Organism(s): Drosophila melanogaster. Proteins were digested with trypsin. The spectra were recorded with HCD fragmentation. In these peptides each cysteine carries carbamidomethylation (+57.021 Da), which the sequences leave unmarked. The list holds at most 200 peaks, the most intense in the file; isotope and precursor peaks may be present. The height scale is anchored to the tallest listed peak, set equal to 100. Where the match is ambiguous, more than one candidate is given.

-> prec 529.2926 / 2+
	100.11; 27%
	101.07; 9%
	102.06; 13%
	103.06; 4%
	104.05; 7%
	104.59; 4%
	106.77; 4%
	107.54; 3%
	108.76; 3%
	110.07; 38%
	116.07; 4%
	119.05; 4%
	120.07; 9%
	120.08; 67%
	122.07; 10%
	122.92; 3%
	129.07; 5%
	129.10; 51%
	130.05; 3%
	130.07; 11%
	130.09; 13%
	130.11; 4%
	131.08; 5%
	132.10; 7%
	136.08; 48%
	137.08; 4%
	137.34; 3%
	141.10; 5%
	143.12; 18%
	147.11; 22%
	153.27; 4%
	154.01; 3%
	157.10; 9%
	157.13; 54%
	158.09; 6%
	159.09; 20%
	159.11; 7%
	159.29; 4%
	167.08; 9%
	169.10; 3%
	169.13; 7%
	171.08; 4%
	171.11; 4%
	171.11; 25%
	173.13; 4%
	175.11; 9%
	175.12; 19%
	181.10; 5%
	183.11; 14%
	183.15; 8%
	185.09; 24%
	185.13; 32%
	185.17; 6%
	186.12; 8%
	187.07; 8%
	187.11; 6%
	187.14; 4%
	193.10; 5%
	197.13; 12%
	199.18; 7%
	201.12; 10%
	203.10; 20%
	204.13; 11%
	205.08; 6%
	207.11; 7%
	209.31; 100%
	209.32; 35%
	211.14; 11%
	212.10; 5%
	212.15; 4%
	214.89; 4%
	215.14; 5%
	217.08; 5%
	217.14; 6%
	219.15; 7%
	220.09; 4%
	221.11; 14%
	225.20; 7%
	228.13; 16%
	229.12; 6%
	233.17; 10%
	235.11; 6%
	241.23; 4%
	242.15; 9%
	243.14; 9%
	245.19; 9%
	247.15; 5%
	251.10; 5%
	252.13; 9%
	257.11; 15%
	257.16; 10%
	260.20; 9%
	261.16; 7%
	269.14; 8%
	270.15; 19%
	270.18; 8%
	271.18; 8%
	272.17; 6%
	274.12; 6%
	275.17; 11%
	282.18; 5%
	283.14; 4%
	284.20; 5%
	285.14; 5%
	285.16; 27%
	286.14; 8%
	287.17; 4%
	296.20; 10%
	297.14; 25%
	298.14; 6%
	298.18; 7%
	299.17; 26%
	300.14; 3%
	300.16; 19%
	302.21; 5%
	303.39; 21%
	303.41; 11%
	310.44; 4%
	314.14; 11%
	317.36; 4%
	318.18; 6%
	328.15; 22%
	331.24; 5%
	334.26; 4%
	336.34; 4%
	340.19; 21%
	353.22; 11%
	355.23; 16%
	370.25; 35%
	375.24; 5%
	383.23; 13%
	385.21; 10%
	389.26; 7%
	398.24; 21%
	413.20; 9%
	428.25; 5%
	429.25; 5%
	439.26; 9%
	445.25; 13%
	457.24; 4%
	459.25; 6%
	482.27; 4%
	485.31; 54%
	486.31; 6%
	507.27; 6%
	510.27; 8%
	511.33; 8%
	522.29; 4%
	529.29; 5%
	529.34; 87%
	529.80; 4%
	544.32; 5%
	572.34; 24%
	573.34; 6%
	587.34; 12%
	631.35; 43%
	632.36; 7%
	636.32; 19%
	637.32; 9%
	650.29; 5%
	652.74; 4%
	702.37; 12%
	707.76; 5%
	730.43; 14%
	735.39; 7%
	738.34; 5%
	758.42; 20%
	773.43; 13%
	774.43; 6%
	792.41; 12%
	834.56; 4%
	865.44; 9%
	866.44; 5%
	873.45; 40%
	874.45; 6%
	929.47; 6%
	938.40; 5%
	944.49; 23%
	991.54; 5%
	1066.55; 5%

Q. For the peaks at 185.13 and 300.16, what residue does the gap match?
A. The residue mass of aspartate (D) is 115.03, which matches the gap of 115.03.

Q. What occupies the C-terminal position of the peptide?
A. K (lysine).

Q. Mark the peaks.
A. 129.10: y1-H2O, 130.09: y1-NH3, 147.11: y1, 157.13: a2, 159.09: imm. W, 185.13: b2, 186.12: y2-H2O, 187.11: y2-NH3, 204.13: y2, 242.15: int(LAG), 257.16: y3-H2O, 275.17: y3, 282.18: int(PLA), 298.18: int(SPL), 300.16: b3, 370.25: y4-H2O, 485.31: y5, 486.31: y5 iso1, 572.34: y6, 573.34: y6 iso1, 758.42: y7, 873.45: y8, 874.45: y8 iso1, 944.49: y9

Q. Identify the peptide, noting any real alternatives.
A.
1. LADWSPLAGK, 99%